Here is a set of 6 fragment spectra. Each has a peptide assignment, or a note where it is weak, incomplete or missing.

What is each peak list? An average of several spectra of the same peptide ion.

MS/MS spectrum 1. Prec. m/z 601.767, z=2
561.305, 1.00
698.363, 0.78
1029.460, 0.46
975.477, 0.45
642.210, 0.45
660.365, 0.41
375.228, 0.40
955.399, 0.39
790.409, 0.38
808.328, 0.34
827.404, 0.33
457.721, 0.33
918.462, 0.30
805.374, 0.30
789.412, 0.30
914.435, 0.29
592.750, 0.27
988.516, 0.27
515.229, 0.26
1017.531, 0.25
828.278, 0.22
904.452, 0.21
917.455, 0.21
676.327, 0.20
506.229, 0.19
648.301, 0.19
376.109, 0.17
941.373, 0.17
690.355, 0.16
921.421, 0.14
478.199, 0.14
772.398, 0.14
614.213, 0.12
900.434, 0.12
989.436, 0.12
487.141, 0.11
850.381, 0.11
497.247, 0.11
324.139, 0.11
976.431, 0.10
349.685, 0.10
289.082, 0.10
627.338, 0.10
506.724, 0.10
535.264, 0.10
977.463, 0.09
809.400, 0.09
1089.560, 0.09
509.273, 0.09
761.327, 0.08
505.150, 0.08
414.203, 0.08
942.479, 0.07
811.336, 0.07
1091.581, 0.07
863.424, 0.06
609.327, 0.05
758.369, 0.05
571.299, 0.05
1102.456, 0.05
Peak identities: y3 +ISR (375.228) | y4 +W (561.305) | y5 +H (698.363) | y5(2+) (349.685) | y6 +E (827.404) | y6(2+) (414.203) | y7 +S (914.435) | y7(2+) (457.721) | y8 +D (1029.460) | y8(2+) (515.229) | b2 +[Acetyl]-MD (289.082) | b3 +S (376.109) | b4 +E (505.150) | b5 +H (642.210) | b6 +W (828.278) | b7 +I (941.373) | y6-H2O (809.400) | y8-H2O(2+) (506.229) | y8-NH3(2+) (506.724) | b4-H2O (487.141) | a5 (614.213) | precursor-H2O(2+) (592.750) | int. HW (324.139)
Best match: [Acetyl]-MDSEHWISR 0.99
Calculated mass: 1201.5186 Da
Intensity explained: 49%
Cleavages seen: 7 of 8

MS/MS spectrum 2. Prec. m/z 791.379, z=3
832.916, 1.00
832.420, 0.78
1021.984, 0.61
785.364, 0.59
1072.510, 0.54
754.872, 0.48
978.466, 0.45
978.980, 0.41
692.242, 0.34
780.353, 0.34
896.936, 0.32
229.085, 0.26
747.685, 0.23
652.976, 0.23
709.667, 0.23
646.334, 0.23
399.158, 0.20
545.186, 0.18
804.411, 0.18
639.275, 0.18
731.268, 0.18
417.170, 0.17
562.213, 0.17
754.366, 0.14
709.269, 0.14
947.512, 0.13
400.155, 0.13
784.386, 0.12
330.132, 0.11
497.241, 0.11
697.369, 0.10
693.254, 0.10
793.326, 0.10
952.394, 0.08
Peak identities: y4 (497.241) | y6 +TV (697.369) | y8 +HL (947.512) | y12(2+) (646.334) | y14(2+) +SE (754.366) | y16(2+) +GV (832.420) | y17(2+) +E (896.936) | y18(2+) +Y (978.466) | y19(2+) +S (1021.984) | y20(2+) +T (1072.510) | b2 +NN (229.085) | b3 +T (330.132) | b4 +S (417.170) | b6 +YE (709.269) | b9 +GVS (952.394) | b4-H2O (399.158) | b4-NH3 (400.155) | b5-H2O (562.213) | b6-NH3 (692.242) | precursor-H2O(3+) (785.364) | b6-NH3 M+1 (693.254) | y16(2+) M+1 (832.916) | y18(2+) M+1 (978.980)
Best match: NNTSYEGVSEASVSHLTVHGQR 0.99
Calculated mass: 2371.1153 Da
Intensity explained: 74%
Cleavages seen: 11 of 21

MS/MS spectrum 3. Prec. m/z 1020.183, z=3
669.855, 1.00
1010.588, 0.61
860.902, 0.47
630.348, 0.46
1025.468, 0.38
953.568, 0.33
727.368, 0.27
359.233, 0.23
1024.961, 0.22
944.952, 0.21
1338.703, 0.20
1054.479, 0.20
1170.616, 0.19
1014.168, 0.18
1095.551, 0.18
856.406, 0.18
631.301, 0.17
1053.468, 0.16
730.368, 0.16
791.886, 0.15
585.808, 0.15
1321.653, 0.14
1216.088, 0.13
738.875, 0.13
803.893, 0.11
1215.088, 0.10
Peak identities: y3 +AIR (359.233) | y6 +DGV (630.348) | y9 +PLI (953.568) | y10 +G (1010.588) | y11 +C[Carbamidomethyl] (1170.616) | y11(2+) (585.808) | y13 +PA (1338.703) | y13(2+) (669.855) | y14(2+) +D (727.368) | y15(2+) +E (791.886) | y16(2+) +E (856.406) | y25(2+) (1321.653) | b6 (631.301) | b7 +V (730.368) | b14(2+) (738.875) | b16(2+) +ED (860.902) | b18(2+) +PA (944.952) | b19(2+) +C[Carbamidomethyl] (1024.961) | b20(2+) +G (1053.468) | b23(2+) +PLI (1215.088) | precursor-H2O(3+) (1014.168) | b19(2+) M+1 (1025.468)
Best match: MDAVTLVIHNPGVEEDPAC[Carbamidomethyl]GPLIDGVAIR 0.90
Calculated mass: 3057.5263 Da
Intensity explained: 91%
Cleavages seen: 12 of 28

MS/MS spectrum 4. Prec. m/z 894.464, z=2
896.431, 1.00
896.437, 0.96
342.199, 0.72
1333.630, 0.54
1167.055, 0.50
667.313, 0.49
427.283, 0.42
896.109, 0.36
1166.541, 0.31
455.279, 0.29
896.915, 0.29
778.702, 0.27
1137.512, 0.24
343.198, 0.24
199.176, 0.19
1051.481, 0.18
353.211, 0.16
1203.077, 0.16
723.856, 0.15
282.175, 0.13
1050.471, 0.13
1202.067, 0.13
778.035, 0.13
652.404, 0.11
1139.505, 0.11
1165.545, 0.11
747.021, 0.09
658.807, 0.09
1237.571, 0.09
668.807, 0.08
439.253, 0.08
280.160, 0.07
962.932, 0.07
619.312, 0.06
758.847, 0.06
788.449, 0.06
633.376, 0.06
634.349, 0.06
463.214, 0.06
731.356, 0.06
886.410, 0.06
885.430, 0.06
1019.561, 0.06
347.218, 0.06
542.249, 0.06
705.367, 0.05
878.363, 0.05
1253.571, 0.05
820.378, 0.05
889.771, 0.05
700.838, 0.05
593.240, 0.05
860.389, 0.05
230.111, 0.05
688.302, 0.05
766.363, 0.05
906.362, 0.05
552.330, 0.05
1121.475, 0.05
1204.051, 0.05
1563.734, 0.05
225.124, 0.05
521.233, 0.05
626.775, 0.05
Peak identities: y3 +ISK (347.218) | y9 (1050.471) | y10 +S (1137.512) | y12 +PV (1333.630) | y12(2+) (667.313) | y13(2+) +I (723.856) | b3 +LID (342.199) | b4 +I (455.279) | b5 +P (552.330) | y12-NH3(2+) (658.807) | a2 (199.176) | a4 (427.283) | int. IDIP (439.253) | b3 M+1 (343.198)
Best match: LIDIPVSNC[Carbamidomethyl]LNSN[Deamidated]ISK 0.35 / LIDIPVSNC[Carbamidomethyl]LN[Deamidated]SNISK 0.25 / LIDIPVSN[Deamidated]C[Carbamidomethyl]LNSNISK 0.25

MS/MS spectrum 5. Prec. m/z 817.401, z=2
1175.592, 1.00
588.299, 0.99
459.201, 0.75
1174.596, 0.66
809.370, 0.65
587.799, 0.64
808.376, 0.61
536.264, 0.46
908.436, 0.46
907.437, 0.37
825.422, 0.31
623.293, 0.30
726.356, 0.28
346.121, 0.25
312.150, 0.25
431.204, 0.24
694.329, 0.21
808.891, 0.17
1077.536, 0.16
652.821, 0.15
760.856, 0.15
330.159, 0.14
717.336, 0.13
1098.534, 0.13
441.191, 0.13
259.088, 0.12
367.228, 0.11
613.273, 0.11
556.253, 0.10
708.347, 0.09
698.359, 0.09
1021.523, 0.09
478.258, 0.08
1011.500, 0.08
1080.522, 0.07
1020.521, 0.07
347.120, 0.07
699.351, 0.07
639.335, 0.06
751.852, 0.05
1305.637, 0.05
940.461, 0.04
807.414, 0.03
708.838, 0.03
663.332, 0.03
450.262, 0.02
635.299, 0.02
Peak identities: y4 (536.264) | y5 +S (623.293) | y6 +A (694.329) | y7 +N[Deamidated] (809.370) | y8 +V (908.436) | y9 +L (1021.523) | y11 +PG (1175.592) | y11(2+) (588.299) | y12(2+) +E (652.821) | y13(2+) +E (717.336) | y14(2+) +S (760.856) | b3 +LSE (330.159) | b4 +E (459.201) | b5 +P (556.253) | b6 +G (613.273) | b7 +L (726.356) | b8 +V (825.422) | b9 +N[Deamidated] (940.461) | b10 +A (1011.500) | b11 +S (1098.534) | y13-NH3(2+) (708.838) | y14-H2O(2+) (751.852) | b3-H2O (312.150) | b4-H2O (441.191) | b7-H2O (708.347) | b8-H2O (807.414) | b11-H2O (1080.522) | a4 (431.204) | a7 (698.359) | precursor-H2O(2+) (808.376) | precursor-NH3(2+) (808.891) | int. EE (259.088) | int. SEE (346.121) | int. PGLV (367.228) | int. SEE M+1 (347.120) | a7 M+1 (699.351)
Best match: LSEEPGLVN[Deamidated]ASPYEK 0.99
Calculated mass: 1632.7883 Da
Intensity explained: 80%
Cleavages seen: 11 of 14

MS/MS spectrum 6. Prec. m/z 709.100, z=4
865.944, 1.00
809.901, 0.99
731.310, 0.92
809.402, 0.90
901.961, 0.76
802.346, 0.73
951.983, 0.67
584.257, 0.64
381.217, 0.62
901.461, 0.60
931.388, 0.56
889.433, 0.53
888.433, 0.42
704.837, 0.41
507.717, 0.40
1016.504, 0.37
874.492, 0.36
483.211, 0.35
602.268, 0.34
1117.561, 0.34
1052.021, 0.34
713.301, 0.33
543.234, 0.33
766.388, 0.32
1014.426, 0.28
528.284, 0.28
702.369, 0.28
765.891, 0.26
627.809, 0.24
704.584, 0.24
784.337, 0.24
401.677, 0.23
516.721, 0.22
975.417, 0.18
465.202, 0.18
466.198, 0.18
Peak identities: y3 +PHK (381.217) | y4 +F (528.284) | y9 (1117.561) | y10(2+) +H (627.809) | y12(2+) +IY (765.891) | y13(2+) +S (809.402) | y14(2+) +L (865.944) | y15(2+) +A (901.461) | y16(2+) +T (951.983) | y17(2+) +E (1016.504) | y18(2+) +A (1052.021) | b7 (602.268) | b8 +E (731.310) | b9 +A (802.346) | b10 +E (931.388) | b6-H2O (483.211) | b7-H2O (584.257) | b8-H2O (713.301) | b9-H2O (784.337) | b11-H2O (1014.426) | precursor-H2O(4+) (704.584) | precursor-NH3(4+) (704.837) | y12(2+) M+1 (766.388) | y13(2+) M+1 (809.901) | y15(2+) M+1 (901.961)
Best match: PASGSTTEAETALSIYHSFQNLFPHK 0.90
Calculated mass: 2832.3719 Da
Intensity explained: 79%
Cleavages seen: 12 of 25

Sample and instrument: This sample is of Zea mays origin. Tandem mass spectra were obtained by CID.